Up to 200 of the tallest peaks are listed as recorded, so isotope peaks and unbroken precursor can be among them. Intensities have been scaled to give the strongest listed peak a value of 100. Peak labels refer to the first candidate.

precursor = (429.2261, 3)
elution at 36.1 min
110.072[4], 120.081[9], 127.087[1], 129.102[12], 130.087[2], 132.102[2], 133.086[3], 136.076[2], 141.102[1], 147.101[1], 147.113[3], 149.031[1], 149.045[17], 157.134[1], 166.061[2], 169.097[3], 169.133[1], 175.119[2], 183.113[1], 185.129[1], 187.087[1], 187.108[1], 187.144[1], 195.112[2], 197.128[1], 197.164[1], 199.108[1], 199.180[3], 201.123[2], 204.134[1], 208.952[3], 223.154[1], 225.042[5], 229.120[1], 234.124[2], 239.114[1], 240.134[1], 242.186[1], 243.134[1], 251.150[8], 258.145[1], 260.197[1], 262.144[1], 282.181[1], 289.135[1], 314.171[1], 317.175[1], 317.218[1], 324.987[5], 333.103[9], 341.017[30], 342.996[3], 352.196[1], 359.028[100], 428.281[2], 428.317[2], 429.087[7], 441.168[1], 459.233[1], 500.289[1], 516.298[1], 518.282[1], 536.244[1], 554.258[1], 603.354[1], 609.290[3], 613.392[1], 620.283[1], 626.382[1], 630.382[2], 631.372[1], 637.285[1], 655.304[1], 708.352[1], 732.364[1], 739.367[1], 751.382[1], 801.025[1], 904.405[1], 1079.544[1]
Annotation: 110.072 [immonium H]; 132.102 [y1]; 223.154 [a2]; 243.134 [y2-H2O]; 251.150 [b2]; 352.196 [b3]; 459.233 [y8-NH3++]; 518.282 [y4]; 536.244 [b5-H2O]; 554.258 [b5]; 631.372 [y5]; 637.285 [b6-H2O]; 655.304 [b6]
Putative peptide: LHTSDTLKEEL (very likely)
PTMs: none | Formula: C55H92N14O21 | Theoretical neutral mass: 1284.6561 Da | Bond coverage: 6 of 10 | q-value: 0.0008

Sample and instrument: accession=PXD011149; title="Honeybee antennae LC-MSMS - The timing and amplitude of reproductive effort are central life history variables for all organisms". The sample was taken from Apis mellifera. The protease here was trypsin. Instrument for these spectra: Q Exactive.